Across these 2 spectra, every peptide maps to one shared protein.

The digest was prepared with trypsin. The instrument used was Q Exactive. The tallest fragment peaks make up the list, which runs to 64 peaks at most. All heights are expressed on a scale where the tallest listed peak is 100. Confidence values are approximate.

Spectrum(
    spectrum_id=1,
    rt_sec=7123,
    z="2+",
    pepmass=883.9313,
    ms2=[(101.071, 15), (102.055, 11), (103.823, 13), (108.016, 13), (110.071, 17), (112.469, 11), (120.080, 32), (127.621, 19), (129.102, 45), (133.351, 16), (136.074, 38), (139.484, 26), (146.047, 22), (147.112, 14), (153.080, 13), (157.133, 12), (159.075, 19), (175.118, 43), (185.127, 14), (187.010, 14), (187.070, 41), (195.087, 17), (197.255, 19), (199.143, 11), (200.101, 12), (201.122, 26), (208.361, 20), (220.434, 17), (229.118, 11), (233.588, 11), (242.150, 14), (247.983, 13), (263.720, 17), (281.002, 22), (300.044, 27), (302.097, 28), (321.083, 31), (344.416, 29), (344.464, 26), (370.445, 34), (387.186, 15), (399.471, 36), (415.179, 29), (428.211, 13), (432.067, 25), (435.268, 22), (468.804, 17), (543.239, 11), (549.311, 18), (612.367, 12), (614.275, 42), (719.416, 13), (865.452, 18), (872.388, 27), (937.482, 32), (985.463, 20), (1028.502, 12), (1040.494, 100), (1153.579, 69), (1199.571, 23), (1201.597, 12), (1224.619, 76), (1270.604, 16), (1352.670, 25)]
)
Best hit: DADLQAICSMGINLFR
Probability: 99%
Next best: -
What each peak is: 101.071 Q immonium; 120.080 F immonium; 159.075 a2; 175.118 y1; 187.070 b2; 302.097 b3; 387.186 a4; 415.179 b4; 428.211 int. ADLQ; 435.268 y3; 543.239 b5; 549.311 y4; 614.275 b6; 719.416 y6; 937.482 y8; 1040.494 y9; 1153.579 y10; 1224.619 y11; 1352.670 y12

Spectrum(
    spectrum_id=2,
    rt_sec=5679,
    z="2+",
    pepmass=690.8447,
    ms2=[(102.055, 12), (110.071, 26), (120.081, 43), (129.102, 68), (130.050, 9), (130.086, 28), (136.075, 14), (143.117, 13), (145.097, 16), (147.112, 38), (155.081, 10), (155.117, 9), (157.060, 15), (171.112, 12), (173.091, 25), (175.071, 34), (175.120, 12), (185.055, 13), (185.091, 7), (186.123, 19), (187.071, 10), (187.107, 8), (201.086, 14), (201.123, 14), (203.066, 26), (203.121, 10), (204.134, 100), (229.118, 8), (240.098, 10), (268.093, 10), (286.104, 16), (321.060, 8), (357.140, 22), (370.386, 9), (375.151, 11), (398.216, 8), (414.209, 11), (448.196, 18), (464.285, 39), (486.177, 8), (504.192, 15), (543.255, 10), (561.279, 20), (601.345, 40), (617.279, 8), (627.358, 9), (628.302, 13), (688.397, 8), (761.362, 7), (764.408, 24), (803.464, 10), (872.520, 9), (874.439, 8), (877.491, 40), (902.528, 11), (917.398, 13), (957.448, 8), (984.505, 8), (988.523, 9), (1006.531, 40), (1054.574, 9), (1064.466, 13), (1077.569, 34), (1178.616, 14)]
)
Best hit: DSTAELYHFIGK
Probability: 99%
Next best: -
What each peak is: 102.055 E immonium; 110.071 H immonium; 120.081 F immonium; 129.102 y1-H2O; 130.086 y1-NH3; 136.075 Y immonium; 143.117 int. IG-CO; 145.097 int. TA-CO; 147.112 y1; 155.081 int. TA-H2O; 171.112 int. IG; 173.091 int. TA; 175.071 a2; 185.055 b2-H2O; 186.123 y2-H2O; 187.107 y2-NH3; 201.086 int. AE; 203.066 b2; 204.134 y2; 286.104 b3-H2O; 357.140 b4-H2O; 375.151 b4; 398.216 int. HFI; 448.196 int. YHF; 464.285 y4; 486.177 b5-H2O; 504.192 b5; 543.255 int. ELYH; 561.279 int. LYHF; 601.345 y5; 617.279 b6; 764.408 y6; 877.491 y7; 917.398 b8; 988.523 y8-H2O; 1006.531 y8; 1064.466 b9; 1077.569 y9; 1178.616 y10

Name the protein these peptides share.
Methionine--tRNA ligase (metG, Q8X7E7, Escherichia coli).

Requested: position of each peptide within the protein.
DSTAELYHFIGK (285-296), DADLQAICSMGINLFR (471-486).

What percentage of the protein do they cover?
28 of 677 residues, which is 4%.